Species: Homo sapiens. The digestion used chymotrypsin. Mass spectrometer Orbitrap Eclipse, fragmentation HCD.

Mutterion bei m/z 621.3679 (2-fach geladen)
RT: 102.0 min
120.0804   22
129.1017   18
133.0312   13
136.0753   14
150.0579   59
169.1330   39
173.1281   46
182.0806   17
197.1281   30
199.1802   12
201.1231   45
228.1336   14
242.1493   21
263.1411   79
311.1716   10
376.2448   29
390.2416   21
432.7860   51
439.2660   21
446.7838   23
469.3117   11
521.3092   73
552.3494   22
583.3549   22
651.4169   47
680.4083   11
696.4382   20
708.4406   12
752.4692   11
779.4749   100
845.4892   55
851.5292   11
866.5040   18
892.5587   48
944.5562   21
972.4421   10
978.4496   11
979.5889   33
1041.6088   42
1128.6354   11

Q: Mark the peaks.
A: y1+ +M 150.0579; y2+ +L 263.1411; y8+ 845.4892; y9+ +V 944.5562; y10+ +P 1041.6088; y10++ 521.3092; y11+ +S 1128.6354; b2+ +IS 201.1231; b7+ 752.4692; b8+ +V 851.5292; b10+ +GA 979.5889; a2+ 173.1281; int PV-CO 169.1330; int PV 197.1281; int VGA 228.1336; int GAL 242.1493; int PVN 311.1716; int PVNK 439.2660; int PVNKL 552.3494; int PVNKLV 651.4169

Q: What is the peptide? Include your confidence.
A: ISPVNKLVGALM (firm, 99%)

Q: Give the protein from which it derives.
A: Late secretory pathway protein AVL9 homolog (AVL9, Q8NBF6), residues 208 to 219.

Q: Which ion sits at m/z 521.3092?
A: The peak at m/z 521.3092 belongs to y10++, i.e. the last 10 residues (PVNKLVGALM), charge 2+.

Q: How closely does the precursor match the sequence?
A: Computed m/z 621.3679, giving -0.1 ppm error.

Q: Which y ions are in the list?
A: y1, y2, y8, y9, y10 and y11.